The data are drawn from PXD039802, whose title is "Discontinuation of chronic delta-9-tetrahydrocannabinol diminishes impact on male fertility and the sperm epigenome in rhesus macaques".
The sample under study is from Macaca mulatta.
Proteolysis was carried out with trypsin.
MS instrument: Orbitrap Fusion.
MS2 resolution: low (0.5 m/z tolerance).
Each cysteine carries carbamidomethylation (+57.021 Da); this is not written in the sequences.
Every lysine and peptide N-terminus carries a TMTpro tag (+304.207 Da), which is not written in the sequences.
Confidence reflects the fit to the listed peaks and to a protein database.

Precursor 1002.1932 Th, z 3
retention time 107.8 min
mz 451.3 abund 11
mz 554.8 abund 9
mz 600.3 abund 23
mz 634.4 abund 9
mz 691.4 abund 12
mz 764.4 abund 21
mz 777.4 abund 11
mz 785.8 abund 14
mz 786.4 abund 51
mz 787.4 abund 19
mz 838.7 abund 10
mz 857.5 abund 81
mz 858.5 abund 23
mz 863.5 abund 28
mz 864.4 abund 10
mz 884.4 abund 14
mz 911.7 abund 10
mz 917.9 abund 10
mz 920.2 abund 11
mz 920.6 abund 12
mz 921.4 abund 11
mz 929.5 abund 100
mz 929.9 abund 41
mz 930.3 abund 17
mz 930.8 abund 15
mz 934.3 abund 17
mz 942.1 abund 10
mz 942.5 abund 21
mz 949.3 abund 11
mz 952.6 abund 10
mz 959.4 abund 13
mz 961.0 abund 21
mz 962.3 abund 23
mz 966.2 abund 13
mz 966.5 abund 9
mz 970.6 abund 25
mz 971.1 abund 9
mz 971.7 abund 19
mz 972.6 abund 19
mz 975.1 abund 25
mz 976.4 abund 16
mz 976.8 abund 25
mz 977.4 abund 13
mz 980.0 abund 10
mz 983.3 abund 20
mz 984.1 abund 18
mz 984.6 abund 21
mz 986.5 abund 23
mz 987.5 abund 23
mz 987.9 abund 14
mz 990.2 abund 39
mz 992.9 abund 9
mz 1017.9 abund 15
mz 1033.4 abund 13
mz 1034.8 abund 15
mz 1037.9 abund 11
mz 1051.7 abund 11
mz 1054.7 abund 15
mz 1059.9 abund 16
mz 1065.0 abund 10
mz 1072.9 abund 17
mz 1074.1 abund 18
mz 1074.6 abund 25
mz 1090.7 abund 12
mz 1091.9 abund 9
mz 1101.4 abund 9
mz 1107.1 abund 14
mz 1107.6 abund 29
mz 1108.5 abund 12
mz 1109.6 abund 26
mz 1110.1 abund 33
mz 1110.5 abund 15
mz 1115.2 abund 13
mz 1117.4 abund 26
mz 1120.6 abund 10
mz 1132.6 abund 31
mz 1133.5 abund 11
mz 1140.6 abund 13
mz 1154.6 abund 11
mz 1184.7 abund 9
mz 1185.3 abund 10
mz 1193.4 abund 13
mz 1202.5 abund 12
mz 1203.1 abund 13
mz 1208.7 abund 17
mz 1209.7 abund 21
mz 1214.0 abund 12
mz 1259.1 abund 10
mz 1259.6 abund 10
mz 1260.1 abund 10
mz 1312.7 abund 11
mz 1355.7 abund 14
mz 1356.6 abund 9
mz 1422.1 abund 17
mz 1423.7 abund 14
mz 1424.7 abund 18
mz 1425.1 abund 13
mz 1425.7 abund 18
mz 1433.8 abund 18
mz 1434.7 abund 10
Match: LGCEVLGVSVDSQFTHLAWINTPR selected as M+1
ID confidence: 90%
Chemical formula: C128[13C]7H212N34[15N]2O39S; Share of listed intensity explained: 30%; Backbone bonds with an ion: 13 of 23; Observed mass: 3003.558 Da (M+1 peak)
What each peak is: 600.3 = y5 | 764.4 = b4 | 785.8 = y13^2 | 786.4 = y6 | 787.4 = y6 isotope | 857.5 = y7 | 858.5 = y7 isotope | 863.5 = b5 | 864.4 = b5 isotope | 952.6 = y8-H2O | 970.6 = y8 | 1074.1 = b17^2 | 1107.6 = y9 | 1108.5 = y9 isotope | 1110.1 = b18^2 | 1120.6 = y20^2 | 1132.6 = b8 | 1133.5 = b8 isotope | 1185.3 = y21^2 | 1208.7 = y10 | 1259.1 = b20^2 | 1355.7 = y11 | 1356.6 = y11 isotope | 1433.8 = b11 | 1434.7 = b11 isotope